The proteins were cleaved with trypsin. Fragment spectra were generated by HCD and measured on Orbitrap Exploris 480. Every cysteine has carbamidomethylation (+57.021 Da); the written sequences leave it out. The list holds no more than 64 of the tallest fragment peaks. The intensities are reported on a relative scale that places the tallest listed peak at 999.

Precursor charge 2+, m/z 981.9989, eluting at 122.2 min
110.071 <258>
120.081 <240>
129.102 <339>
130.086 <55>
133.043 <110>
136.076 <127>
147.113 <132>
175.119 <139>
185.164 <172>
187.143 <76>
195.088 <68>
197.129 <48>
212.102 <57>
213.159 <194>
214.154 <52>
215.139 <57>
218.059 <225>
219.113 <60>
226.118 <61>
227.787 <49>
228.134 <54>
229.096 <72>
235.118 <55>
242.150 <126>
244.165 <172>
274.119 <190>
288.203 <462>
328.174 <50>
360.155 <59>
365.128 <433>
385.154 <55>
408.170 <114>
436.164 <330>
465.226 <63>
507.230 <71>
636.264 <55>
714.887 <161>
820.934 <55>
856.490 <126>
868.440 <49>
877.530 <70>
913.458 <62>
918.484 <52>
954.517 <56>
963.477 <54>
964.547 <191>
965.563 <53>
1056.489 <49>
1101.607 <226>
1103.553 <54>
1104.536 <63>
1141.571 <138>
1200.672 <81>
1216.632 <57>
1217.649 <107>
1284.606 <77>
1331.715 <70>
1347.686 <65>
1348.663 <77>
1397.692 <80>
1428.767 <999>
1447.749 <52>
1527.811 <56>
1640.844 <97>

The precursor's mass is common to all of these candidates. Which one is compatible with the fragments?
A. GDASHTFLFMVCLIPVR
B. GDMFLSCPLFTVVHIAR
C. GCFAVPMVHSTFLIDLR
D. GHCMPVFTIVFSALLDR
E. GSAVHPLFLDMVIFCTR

GCFAVPMVHSTFLIDLR (C). Matched fragment ions of the b and y series: 1 for A, 1 for B, 11 for C, 2 for D and 2 for E.

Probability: 99%
Assigned peaks: 175.119 y1, 288.203 y2, 964.547 y8, 1101.607 y9, 1200.672 y10, 1331.715 y11, 1428.767 y12, 714.887 y12++, 218.059 b2, 365.128 b3, 436.164 b4, 408.170 a4, 197.129 VP internal, 219.113 FA internal, 465.226 PMVH internal, 110.071 Imm-H, 120.081 Imm-F, 133.043 Imm-C(cam)